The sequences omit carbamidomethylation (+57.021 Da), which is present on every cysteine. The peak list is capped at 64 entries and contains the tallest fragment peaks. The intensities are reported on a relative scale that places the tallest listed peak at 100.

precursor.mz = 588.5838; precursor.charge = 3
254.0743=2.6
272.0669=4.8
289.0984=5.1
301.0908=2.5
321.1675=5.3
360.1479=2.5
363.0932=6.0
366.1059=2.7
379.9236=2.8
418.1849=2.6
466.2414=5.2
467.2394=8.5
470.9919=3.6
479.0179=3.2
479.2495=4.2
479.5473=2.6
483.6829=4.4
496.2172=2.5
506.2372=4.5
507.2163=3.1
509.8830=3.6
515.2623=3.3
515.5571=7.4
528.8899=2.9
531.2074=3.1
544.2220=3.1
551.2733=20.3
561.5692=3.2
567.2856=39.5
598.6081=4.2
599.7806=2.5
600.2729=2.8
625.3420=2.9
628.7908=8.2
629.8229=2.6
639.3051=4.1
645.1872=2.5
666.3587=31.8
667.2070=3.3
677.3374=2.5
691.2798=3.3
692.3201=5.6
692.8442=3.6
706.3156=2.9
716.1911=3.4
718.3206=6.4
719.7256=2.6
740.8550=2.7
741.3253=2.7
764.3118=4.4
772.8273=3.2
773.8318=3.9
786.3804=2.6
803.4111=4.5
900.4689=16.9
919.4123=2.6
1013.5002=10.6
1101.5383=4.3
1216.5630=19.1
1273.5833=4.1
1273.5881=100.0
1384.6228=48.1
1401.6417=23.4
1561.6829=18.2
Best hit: DSCQGDSGGPHVTQYR, probability 99%
Calculated monoisotopic mass: 1762.7329 Da
Explained intensity: 69%
Observed mass: 1762.730 Da
Peak annotations: 466.2414: y3; 567.2856: y4; 666.3587: y5; 803.4111: y6; 900.4689: y7; 479.2495: y8++; 1101.5383: y10; 551.2733: y10++; 1216.5630: y11; 1273.5881: y12; 1401.6417: y13; 1561.6829: y14; 363.0932: b3; 786.3804: y6-NH3; 599.7806: y11-H2O++; 600.2729: y11-NH3++; 628.7908: y12-NH3++; 1384.6228: y13-NH3; 692.3201: y13-H2O++; 772.8273: y14-NH3++; 645.1872: b6-H2O

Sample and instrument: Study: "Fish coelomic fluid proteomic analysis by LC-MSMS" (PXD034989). Proteins were digested with trypsin. The instrument was timsTOF Pro.